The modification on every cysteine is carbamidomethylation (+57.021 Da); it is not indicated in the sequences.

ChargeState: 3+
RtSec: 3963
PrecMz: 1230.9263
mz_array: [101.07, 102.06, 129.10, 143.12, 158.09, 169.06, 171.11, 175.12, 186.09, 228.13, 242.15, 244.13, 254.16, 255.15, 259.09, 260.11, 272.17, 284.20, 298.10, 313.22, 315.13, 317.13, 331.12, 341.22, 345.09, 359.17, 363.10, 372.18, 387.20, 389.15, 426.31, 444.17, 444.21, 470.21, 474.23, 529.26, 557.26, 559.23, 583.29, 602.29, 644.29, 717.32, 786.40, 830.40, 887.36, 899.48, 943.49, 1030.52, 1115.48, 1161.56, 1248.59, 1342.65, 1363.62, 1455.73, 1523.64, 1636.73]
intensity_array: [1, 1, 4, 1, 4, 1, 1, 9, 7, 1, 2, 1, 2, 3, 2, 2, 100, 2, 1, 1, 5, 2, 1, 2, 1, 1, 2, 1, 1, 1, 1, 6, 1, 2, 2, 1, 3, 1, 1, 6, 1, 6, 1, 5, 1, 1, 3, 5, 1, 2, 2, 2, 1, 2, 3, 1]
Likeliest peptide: NAEELSQDLDKVIQMGLGLLCDSMSLLDQSDPR
Assignment confidence: 99%
Molecular formula: C153H256N42O57S3
Backbone bonds with an ion: 22 of 32
Stretches of unproven order: N1-A2, Q7-D10, K11-V12, Q14-L19
Marked peaks: {"immonium Q": 101.07, "immonium E": 102.06, "GL-CO internal": 143.12, "a2": 158.09, "b2-NH3": 169.06, "GL internal": 171.11, "y1": 175.12, "b2": 186.09, "GLG internal": 228.13, "IQ internal": 242.15, "DK internal": 244.13, "y2-H2O": 254.16, "y2-NH3": 255.15, "EE internal": 259.09, "QM internal": 260.11, "y2": 272.17, "LGL internal": 284.20, "b3-NH3": 298.10, "b3": 315.13, "QMG internal": 317.13, "SQD internal": 331.12, "VIQ internal": 341.22, "CDS-H2O internal": 345.09, "MGLG internal": 359.17, "CDS internal": 363.10, "EEL internal": 372.18, "y3": 387.20, "LCD internal": 389.15, "b4": 444.17, "LSQD internal": 444.21, "y4": 474.23, "a5": 529.26, "b5": 557.26, "y5": 602.29, "b6": 644.29, "y6": 717.32, "y7": 830.40, "y8": 943.49, "y9": 1030.52, "b10": 1115.48, "y10": 1161.56, "y11": 1248.59, "b12": 1342.65, "y12": 1363.62, "b13": 1455.73, "y13": 1523.64, "y14": 1636.73}

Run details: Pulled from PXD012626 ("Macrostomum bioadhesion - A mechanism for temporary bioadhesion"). Source organism: Macrostomum lignano. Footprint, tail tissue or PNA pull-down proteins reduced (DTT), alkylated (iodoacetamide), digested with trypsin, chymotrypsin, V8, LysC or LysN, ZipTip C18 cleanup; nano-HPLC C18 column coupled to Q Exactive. The sample: strain: DV1. Digestion: trypsin. Instrument: Q Exactive; fragmentation: HCD.